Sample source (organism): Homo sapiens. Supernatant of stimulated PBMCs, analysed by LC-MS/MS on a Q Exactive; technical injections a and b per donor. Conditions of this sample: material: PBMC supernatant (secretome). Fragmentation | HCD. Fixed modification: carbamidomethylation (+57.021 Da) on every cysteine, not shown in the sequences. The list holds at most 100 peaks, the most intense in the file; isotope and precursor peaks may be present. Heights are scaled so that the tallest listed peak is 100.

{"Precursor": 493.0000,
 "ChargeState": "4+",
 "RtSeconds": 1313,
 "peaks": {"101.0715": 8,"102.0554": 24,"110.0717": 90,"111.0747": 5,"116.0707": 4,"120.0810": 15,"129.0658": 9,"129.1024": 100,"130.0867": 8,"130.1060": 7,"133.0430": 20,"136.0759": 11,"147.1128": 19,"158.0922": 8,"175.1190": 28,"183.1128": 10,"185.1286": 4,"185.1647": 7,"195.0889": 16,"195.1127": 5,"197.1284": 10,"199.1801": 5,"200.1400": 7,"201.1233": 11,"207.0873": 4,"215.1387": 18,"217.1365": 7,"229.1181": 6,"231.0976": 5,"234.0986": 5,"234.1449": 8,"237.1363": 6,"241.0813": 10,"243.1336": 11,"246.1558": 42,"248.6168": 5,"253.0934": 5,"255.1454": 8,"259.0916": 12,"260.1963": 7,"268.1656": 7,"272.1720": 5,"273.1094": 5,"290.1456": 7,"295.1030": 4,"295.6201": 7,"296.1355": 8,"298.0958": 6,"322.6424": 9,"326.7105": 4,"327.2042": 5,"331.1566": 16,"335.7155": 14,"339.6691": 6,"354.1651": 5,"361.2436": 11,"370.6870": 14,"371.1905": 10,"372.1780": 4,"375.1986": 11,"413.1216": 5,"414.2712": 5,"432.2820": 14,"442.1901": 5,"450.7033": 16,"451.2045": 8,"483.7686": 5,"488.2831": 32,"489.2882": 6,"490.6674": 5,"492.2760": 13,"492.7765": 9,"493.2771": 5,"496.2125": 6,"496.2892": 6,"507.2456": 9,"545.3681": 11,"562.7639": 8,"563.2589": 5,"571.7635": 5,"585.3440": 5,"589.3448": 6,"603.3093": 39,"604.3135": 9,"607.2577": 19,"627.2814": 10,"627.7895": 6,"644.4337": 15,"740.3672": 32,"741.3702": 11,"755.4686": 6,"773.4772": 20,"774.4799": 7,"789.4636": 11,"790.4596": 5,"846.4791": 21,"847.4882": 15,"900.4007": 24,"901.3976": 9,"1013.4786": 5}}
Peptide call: AKKQELEEICHDLEAR, probability 99%
Modified residues: only the fixed ones | Theoretical neutral mass: 1967.9735 Da | Intensity explained: 43% | Cleavages seen: 10 of 15 | Protein: Myosin-9 (MYH9, P35579) | Residues: 908-923 | Species: Homo sapiens | Neutral mass: 1967.971 Da | Residues whose order the peaks leave open: A1-K2, K3-E7
Ions assigned: 101.0715 [immonium Q], 102.0554 [immonium E], 110.0717 [immonium H], 111.0747 [immonium H 13C], 133.0430 [immonium C(cam)], 158.0922 [y1-NH3], 175.1190 [y1], 183.1128 [b2-NH3], 200.1400 [b2], 246.1558 [y2], 354.1651 [ELE-H2O internal], 370.6870 [y6++], 371.1905 [QEL internal], 372.1780 [ELE internal], 375.1986 [y3], 413.1216 [CHD internal], 442.1901 [y7-NH3++], 450.7033 [y7++], 451.2045 [y7++ 13C], 488.2831 [y4], 489.2882 [y4 13C], 507.2456 [y8++], 562.7639 [y9-H2O++], 571.7635 [y9++], 603.3093 [y5], 604.3135 [y5 13C], 627.2814 [y10-H2O++], 740.3672 [y6], 741.3702 [y6 13C], 900.4007 [y7], 901.3976 [y7 13C], 1013.4786 [y8]